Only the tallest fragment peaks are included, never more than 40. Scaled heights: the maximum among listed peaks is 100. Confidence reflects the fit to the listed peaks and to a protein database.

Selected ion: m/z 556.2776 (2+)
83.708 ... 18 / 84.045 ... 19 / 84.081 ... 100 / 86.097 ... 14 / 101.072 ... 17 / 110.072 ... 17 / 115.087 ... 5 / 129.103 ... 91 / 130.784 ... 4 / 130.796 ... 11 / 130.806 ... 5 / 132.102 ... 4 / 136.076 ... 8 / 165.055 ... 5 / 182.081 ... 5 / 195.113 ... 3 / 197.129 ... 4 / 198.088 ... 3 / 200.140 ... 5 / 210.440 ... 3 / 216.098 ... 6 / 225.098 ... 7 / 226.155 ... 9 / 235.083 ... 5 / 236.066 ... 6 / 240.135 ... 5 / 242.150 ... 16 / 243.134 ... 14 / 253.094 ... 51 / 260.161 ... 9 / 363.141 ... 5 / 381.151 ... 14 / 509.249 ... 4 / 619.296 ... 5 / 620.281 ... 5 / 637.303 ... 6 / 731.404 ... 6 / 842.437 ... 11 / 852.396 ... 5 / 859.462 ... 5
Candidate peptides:
- DHQKQSQQL (confident, 99%)
PTMs: none
Cleavages seen: 6 of 8
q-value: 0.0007
From protein: Centrosomal protein of 85 kDa (CEP85, Q6P2H3)
Marked peaks: 84.08 imm(K-NH3); 253.09 b2; 84.05 imm(Q-NH3); 101.07 imm(Q); 110.07 imm(H); 242.15 y2-H2O; 381.15 b3; 243.13 y2-NH3; 86.10 imm(L/I); 842.44 y7-NH3; 260.16 y2; 225.10 a2; 637.30 b5; 731.40 y6; 852.40 b7; 619.30 b5-H2O; 620.28 b5-NH3; 363.14 b3-H2O; 859.46 y7; 235.08 b2-H2O; 509.25 b4; 132.10 y1

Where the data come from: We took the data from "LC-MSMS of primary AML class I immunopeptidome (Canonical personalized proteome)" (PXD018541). The sample was prepared from Homo sapiens. The study sought tumor-specific antigens for an anti-leukemia vaccine by deep profiling of MHC class I-presented peptides from primary acute myeloid leukemia samples of 19 patients. Immunopeptidomes were searched against personalized canonical proteomes derived from each patient's RNA sequencing. One patient sample was expanded as a xenograft tumor in immunodeficient mice. Sample conditions: material: leukemic blasts; clinical group: acute myeloid leukemia; extract: MHC class I peptides. The analysis was done without digesting the sample with a protease. Which instrument? Q Exactive HF.